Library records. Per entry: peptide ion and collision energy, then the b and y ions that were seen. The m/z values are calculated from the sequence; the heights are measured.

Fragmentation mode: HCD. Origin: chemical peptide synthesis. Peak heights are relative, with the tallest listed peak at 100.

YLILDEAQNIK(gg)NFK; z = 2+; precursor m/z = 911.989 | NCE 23
[147.113 17.0] (y1)
[277.155 100.0] (b2)
[294.181 29.0] (y2)
[390.239 90.0] (b3)
[408.224 72.0] (y3)
[503.323 23.0] (b4)
[603.317 4.0] (y9++)
[618.350 35.0] (b5)
[650.362 76.0] (y4)
[660.831 7.0] (y10++)
[717.373 52.0] (y11++)
[747.392 25.0] (b6)
[763.446 24.0] (y5)
[765.402 15.0] (b12++)
[773.915 84.0] (y12++)
[818.429 25.0] (b7)
[830.457 12.0] (y13++)
[838.936 7.0] (b13++)
[877.489 53.0] (y6)
[946.488 20.0] (b8)
[1005.548 53.0] (y7)
[1060.531 18.0] (b9)
[1076.585 62.0] (y8)
[1173.615 36.0] (b10)
[1205.627 35.0] (y9)
[1320.654 88.0] (y10)
[1415.753 21.0] (b11)
[1433.738 46.0] (y11)
[1529.796 11.0] (b12)
[1546.822 9.0] (y12)

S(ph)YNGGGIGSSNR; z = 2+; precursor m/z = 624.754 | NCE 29
[175.119 5.0] (y1)
[289.162 3.0] (y2)
[331.069 7.0] (b2)
[376.194 8.0] (y3)
[402.702 2.0] (y9++)
[445.112 3.0] (b3)
[459.723 2.0] (y10++)
[463.226 11.0] (y4)
[520.247 74.0] (y5)
[633.331 20.0] (y6)
[690.353 22.0] (y7)
[747.374 24.0] (y8)
[804.396 100.0] (y9)
[918.439 23.0] (y10)

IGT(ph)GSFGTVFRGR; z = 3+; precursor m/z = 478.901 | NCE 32
[171.113 18.0] (b2)
[175.119 14.0] (y1)
[232.140 5.0] (y2)
[352.127 6.0] (b3)
[368.217 4.0] (y6++)
[396.727 26.0] (y7++)
[470.262 30.0] (y8++)
[513.778 42.0] (y9++)
[535.310 4.0] (y4)
[542.288 100.0] (y10++)
[661.306 4.0] (y12++)
[792.448 3.0] (y7)
[939.516 3.0] (y8)

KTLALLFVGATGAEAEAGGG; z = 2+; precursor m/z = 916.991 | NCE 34
[133.061 84.0] (y2)
[190.082 63.0] (y3)
[230.150 17.0] (b2)
[261.119 72.0] (y4)
[343.234 16.0] (b3)
[390.162 16.0] (y5)
[414.271 34.0] (b4)
[461.199 17.0] (y6)
[527.355 99.0] (b5)
[558.345 17.0] (b11++)
[586.856 22.0] (b12++)
[640.439 90.0] (b6)
[686.895 12.0] (b14++)
[787.508 77.0] (b7)
[886.576 100.0] (b8)
[943.598 36.0] (b9)
[1014.635 40.0] (b10)
[1115.682 29.0] (b11)
[1172.704 31.0] (b12)
[1243.741 36.0] (b13)
[1372.783 14.0] (b14)

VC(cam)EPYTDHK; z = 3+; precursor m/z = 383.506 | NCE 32
[147.113 44.0] (y1)
[260.106 39.0] (b2)
[284.172 100.0] (y2)
[332.158 6.0] (y5++)
[380.685 15.0] (y6++)
[389.149 25.0] (b3)
[399.199 26.0] (y3)
[486.202 8.0] (b4)
[500.246 57.0] (y4)
[663.310 31.0] (y5)
[760.362 78.0] (y6)

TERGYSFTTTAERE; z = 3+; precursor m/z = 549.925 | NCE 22
[148.060 14.0] (y1)
[231.098 1.0] (b2)
[303.148 17.0] (y5++)
[304.162 4.0] (y2)
[347.661 1.0] (b6++)
[353.672 28.0] (y6++)
[387.199 2.0] (b3)
[404.196 17.0] (y7++)
[421.196 13.0] (b7++)
[433.204 35.0] (y3)
[471.719 34.0] (b8++)
[477.730 4.0] (y8++)
[504.241 100.0] (y4)
[522.243 7.0] (b9++)
[572.767 4.0] (b10++)
[605.289 96.0] (y5)
[607.283 7.0] (b5)
[608.286 4.0] (b11++)
[694.315 17.0] (b6)
[706.337 82.0] (y6)
[750.857 4.0] (b13++)
[807.384 24.0] (y7)
[841.384 42.0] (b7)
[942.432 20.0] (b8)
[1043.479 7.0] (b9)

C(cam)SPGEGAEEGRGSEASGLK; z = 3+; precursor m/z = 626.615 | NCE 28
[147.113 1.0] (y1)
[248.070 17.0] (b2)
[481.257 2.0] (y10++)
[545.778 1.0] (y11++)
[610.299 1.0] (y12++)
[645.818 1.0] (y13++)
[674.329 12.0] (y14++)
[738.850 3.0] (y15++)
[767.361 11.0] (y16++)
[815.887 100.0] (y17++)
[859.403 4.0] (y18++)

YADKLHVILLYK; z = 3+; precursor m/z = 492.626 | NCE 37
[147.113 71.0] (y1)
[235.108 23.0] (b2)
[310.176 100.0] (y2)
[364.690 16.0] (b6++)
[414.224 27.0] (b7++)
[423.260 33.0] (y3)
[443.281 16.0] (y7++)
[470.766 14.0] (b8++)
[478.230 3.0] (b4)
[499.823 3.0] (y8++)
[527.308 6.0] (b9++)
[536.344 28.0] (y4)
[563.871 9.0] (y9++)
[591.314 6.0] (b5)
[621.384 8.0] (y10++)
[649.428 28.0] (y5)
[656.903 9.0] (y11++)
[665.382 5.0] (b11++)
[728.373 21.0] (b6)
[748.497 20.0] (y6)
[827.441 15.0] (b7)
[885.556 21.0] (y7)
[940.525 9.0] (b8)
[998.640 7.0] (y8)
[1053.609 5.0] (b9)
[1166.693 3.0] (b10)